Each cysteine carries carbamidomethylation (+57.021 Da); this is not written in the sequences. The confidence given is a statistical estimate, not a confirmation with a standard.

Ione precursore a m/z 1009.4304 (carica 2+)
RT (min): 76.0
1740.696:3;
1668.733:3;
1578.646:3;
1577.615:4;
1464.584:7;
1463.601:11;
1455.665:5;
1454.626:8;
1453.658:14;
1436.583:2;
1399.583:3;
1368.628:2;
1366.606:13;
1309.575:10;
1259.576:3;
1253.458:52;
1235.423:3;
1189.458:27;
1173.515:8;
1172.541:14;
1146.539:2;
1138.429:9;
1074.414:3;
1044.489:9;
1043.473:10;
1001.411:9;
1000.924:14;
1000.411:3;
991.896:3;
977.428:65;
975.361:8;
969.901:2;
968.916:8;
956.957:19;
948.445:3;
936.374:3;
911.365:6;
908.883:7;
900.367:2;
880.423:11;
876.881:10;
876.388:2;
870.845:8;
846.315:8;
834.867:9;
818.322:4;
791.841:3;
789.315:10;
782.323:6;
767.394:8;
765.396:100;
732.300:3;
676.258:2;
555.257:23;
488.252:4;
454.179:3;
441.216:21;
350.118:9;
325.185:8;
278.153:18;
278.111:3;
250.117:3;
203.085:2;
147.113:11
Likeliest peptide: AMM(ox)SQSGHEYDPINYMK
Chance of being right: 95%
Modifications: oxidation on M3; Calculated monoisotopic mass: 2016.8380 Da; Mass error: +4.1 ppm; Matched intensity: 79%; Backbone bonds with an ion: 13 of 16; Protein's organism: Homo sapiens
Fragment ions:
147.113	y1
203.085	b2
250.117	int(NY-CO)
278.111	int(NY)
278.153	y2
325.185	int(PIN)
350.118	b3
441.216	y3
488.252	int(PINY)
555.257	y4
732.300	b13^2+
765.396	y6
782.323	b8-CH4SO
789.315	b14^2+
818.322	a8
834.867	y14^2+
846.315	b8
870.845	b15^2+
880.423	y7
911.365	b9-CH4SO
936.374	b16^2+
975.361	b9
977.428	precursor-CH4SO^2+
1000.411	precursor-H2O^2+
1000.924	precursor-NH3^2+
1043.473	y8
1138.429	b10
1172.541	y9
1189.458	b11-CH4SO
1235.423	b11-H2O
1253.458	b11
1309.575	y10
1366.606	y11
1453.658	y12
1463.601	b13
1577.615	b14
1668.733	y14
1740.696	b15

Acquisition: Sample: Homo sapiens. Experimental condition: strain: HEK293T; material: cells. Digestion was done with trypsin. Frag. method: HCD.